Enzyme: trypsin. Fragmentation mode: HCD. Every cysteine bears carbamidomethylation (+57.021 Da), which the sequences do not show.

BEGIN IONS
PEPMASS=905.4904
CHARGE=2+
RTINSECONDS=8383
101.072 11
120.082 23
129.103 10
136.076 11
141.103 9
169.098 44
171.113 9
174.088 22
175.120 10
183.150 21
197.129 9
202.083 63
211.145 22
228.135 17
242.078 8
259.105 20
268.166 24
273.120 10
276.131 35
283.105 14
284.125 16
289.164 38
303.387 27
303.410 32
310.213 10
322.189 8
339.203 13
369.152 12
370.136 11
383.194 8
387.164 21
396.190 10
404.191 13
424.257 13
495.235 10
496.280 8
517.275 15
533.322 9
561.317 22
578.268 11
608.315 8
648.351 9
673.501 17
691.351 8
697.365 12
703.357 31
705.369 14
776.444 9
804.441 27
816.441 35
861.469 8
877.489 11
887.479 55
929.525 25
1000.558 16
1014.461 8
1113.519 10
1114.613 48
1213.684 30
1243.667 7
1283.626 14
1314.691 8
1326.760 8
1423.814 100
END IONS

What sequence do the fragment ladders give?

A neutral mass of 1808.966 Da follows from the precursor at m/z 905.4904 with charge 2+.

y ions in order from the C-terminus, measured from water plus a proton (19.018):
y1 175.120: +156.102 = R
y2 289.164: +114.044 = N
y3 404.191: +115.027 = D
y4 517.275: +113.084 = L/I
y5 703.357: +186.082 = W
y6 816.441: +113.084 = L/I
y7 929.525: +113.084 = L/I
y8 1000.558: +71.033 = A
y9 1114.613: +114.055 = N
y10 1213.684: +99.071 = V
y11 1326.760: +113.076 = L/I
y12 1423.814: +97.054 = P
Last y ion to MH+: 386.16 = a gap that this step does not resolve

The b series is read from the N-terminus and starts from a proton (1.007):
b2 202.083: +201.076 = perhaps N + S (order unknown)
b3 259.105: +57.022 = G
b4 387.164: +128.059 = Q

Sequence with mass gaps: [201.076]GQPLVNALLWLDNR. Leu and Ile weigh the same, so both are written L.

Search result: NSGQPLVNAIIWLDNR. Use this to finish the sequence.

201.076 = NS (calculated 201.075)
The peptide's calculated mass is 1808.953 Da.

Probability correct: 99%
Assigned peaks: 101.072 (immonium Q), 174.088 (a_2), 175.120 (y_1), 183.150 (internal PL-CO), 202.083 (b_2), 211.145 (internal PL), 242.078 (b_3-NH3), 259.105 (b_3), 273.120 (internal SGQ), 289.164 (y_2), 310.213 (internal PLV), 339.203 (internal QPL), 369.152 (b_4-H2O), 370.136 (b_4-NH3), 387.164 (b_4), 404.191 (y_3), 424.257 (internal PLVN), 517.275 (y_4), 703.357 (y_5), 776.444 (y_13 2+), 816.441 (y_6), 929.525 (y_7), 1000.558 (y_8), 1114.613 (y_9), 1213.684 (y_10), 1326.760 (y_11), 1423.814 (y_12)